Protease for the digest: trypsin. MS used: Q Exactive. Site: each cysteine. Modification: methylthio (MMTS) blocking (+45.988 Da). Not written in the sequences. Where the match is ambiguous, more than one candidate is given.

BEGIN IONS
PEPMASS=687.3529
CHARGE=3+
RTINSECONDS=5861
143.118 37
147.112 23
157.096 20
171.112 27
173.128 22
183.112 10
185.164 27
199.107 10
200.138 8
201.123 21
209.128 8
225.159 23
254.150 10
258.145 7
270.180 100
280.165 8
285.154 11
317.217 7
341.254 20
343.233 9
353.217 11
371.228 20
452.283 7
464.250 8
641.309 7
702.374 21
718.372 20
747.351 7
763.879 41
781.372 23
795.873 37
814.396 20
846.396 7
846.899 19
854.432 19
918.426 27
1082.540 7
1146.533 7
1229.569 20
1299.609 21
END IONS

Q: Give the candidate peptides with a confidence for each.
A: VGLVTPTVM[+15.9949]DIHTSEM[+15.9949]GIK
How sure: secure
Other possibilities: none in contention

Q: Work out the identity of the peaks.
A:
| m/z | ion |
|---|---|
| 147.112 | y1 |
| 157.096 | b2 |
| 270.180 | b3 |
| 317.217 | y3 |
| 371.228 | int(GLVT) |
| 452.283 | b5-H2O |
| 464.250 | y4 |
| 747.351 | y13++ |
| 763.879 | y14-CH4SO++ |
| 781.372 | y7 |
| 795.873 | y14++ |
| 814.396 | y15-CH4SO++ |
| 846.396 | y15++ |
| 854.432 | y8-CH4SO |
| 918.426 | y8 |
| 1082.540 | y10-CH4SO |
| 1146.533 | y10 |
| 1229.569 | y11-CH4SO |